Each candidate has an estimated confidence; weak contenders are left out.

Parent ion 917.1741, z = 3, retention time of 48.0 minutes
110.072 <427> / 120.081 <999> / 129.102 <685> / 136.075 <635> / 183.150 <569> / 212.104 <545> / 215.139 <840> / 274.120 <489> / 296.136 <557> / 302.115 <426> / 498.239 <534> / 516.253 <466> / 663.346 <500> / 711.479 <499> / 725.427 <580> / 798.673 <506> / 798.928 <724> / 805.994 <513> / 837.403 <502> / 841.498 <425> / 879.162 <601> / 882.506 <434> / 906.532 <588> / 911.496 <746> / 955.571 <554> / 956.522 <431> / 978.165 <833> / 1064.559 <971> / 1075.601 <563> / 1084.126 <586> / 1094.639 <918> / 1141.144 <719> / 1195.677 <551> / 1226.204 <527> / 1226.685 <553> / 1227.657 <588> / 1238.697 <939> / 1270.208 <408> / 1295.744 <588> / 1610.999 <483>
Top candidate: NPSGLNGAEVEAPIVLIDKIKSDLEK - probable
Formula: C121H205N31O41; Theoretical neutral mass: 2748.4909 Da; Precursor mass error: +3.5 ppm; Share of listed intensity explained: 29%; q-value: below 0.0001; From protein: Ribonuclease, Rne/Rng family (Celly_1029, F0RE96); Protein's organism: Cellulophaga lytica; Observed mass: 2748.500 Da; Residues the ladder does not order: G4-L5, G7-E9, V10-E11, P13-I17, D18-K26
Peak assignments:
110.072 <427> n/a / 120.081 <999> n/a / 129.102 <685> y1-18 / 136.075 <635> n/a / 183.150 <569> n/a / 212.104 <545> b2 / 215.139 <840> n/a / 274.120 <489> n/a / 296.136 <557> n/a / 302.115 <426> n/a / 498.239 <534> n/a / 516.253 <466> n/a / 663.346 <500> n/a / 711.479 <499> n/a / 725.427 <580> n/a / 798.673 <506> n/a / 798.928 <724> n/a / 805.994 <513> y14(2+) / 837.403 <502> n/a / 841.498 <425> y15(2+) / 879.162 <601> y25(3+) / 882.506 <434> n/a / 906.532 <588> n/a / 911.496 <746> prec-17(3+) / 955.571 <554> y17(2+) / 956.522 <431> n/a / 978.165 <833> n/a / 1064.559 <971> n/a / 1075.601 <563> y9 / 1084.126 <586> y20(2+) / 1094.639 <918> n/a / 1141.144 <719> y21(2+) / 1195.677 <551> n/a / 1226.204 <527> y23(2+) / 1226.685 <553> n/a / 1227.657 <588> n/a / 1238.697 <939> n/a / 1270.208 <408> n/a / 1295.744 <588> n/a / 1610.999 <483> y14

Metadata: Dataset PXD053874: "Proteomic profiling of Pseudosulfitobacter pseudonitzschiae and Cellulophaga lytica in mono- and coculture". Organisms in this study: Cellulophaga lytica and Pseudosulfitobacter pseudonitzschiae. Experimental condition: material: cells from agar colonies; medium: RMAR agar (1.2% agar). The peptides come from proteins digested with trypsin. Which instrument and fragmentation? Orbitrap Exploris 480 and HCD.